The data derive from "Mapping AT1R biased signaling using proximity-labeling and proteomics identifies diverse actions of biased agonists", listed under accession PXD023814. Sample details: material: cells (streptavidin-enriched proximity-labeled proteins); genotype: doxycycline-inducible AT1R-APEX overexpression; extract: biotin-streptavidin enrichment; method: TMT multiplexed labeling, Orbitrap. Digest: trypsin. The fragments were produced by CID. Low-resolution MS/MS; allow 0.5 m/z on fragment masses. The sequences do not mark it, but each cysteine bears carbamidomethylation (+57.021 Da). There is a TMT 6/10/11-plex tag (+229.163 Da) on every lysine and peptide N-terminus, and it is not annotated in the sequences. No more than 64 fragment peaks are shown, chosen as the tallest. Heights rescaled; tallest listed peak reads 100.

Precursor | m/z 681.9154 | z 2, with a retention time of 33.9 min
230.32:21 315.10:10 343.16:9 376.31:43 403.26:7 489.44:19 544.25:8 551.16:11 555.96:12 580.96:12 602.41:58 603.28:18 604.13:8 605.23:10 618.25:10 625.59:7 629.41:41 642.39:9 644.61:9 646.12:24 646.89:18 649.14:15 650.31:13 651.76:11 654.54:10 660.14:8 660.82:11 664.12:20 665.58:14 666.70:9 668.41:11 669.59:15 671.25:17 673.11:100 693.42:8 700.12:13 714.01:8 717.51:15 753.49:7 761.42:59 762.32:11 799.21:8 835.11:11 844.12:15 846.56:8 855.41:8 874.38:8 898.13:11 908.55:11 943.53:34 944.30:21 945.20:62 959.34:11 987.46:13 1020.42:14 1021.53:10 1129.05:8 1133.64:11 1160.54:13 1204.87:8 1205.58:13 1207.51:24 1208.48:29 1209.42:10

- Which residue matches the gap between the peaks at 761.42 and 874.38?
  The two peaks differ by 112.96; this matches leucine or isoleucine (L/I), residue mass 113.08.

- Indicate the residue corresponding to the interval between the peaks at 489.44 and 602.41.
  With a residue mass of 113.08, leucine or isoleucine (L/I) matches the gap of 112.97.

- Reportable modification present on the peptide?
  No modifications to list.

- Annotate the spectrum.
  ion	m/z
y1	376.31
y2	489.44
y3	602.41
y4	717.51
y5	846.56
y7	1020.42
b1	343.16
b5	761.42
b6	874.38
b7	987.46
p-H2O^2	673.11
y3+i	603.28
b5+i	762.32
y7+i	1021.53

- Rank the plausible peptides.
  1) LSSEDILK (99%)

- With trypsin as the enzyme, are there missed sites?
  Missed sites: 0.

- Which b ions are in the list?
  b1, b5, b6 and b7.